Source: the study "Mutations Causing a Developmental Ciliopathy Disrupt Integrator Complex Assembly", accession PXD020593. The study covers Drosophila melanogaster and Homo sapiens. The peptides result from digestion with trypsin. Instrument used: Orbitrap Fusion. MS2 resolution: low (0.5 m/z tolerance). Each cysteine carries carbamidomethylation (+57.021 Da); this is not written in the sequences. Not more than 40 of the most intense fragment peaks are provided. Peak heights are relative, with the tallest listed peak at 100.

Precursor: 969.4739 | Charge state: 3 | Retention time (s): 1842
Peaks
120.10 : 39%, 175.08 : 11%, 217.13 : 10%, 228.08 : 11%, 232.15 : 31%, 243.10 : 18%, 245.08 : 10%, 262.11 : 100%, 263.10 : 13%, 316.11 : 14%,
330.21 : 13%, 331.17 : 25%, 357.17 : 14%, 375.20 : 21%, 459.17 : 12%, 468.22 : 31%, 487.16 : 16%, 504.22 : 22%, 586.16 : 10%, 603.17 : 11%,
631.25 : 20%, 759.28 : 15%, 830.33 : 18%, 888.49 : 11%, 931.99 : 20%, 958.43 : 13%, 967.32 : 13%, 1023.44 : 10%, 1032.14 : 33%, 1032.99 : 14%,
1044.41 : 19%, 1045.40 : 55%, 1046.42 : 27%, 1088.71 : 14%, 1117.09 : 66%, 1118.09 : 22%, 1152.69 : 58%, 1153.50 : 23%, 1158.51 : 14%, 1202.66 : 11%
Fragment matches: 175.08 is y1 +R; 232.15 is y2 +G; 331.17 is y3 +V; 468.22 is y4 +H; 631.25 is y5 +Y; 316.11 is y5++; 759.28 is y6 +Q; 830.33 is y7 +A; 958.43 is y8 +Q; 1045.40 is y9 +S; 1158.51 is y10 +L; 888.49 is y15++; 967.32 is y17++ +AS; 1032.14 is y18++ +E; 1088.71 is y19++ +I; 1117.09 is y20++ +G; 1152.69 is y21++ +A; 262.11 is b2 +FN; 375.20 is b3 +I; 504.22 is b4 +E; 603.17 is b5 +V; 1044.41 is b10; 245.08 is b2-NH3; 357.17 is b3-H2O; 586.16 is b5-NH3; 487.16 is b4-NH3 or b9++; 1023.44 is y18-NH3++ or y18-H2O++; 120.10 is immonium F; 1046.42 is y9 iso1
Candidate: FNIEVAGIEASTCQDLLSQAQYHVGR
Reliability: confident, 99%
Also possible: none
PTMs: only the fixed ones
Calculated monoisotopic mass: 2905.4029 Da
Precursor mass error: -1.0 ppm
Intensity explained: 82%
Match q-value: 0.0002
Neutral mass: 2905.400 Da
Order taken from the database: F1-N2, T12-L16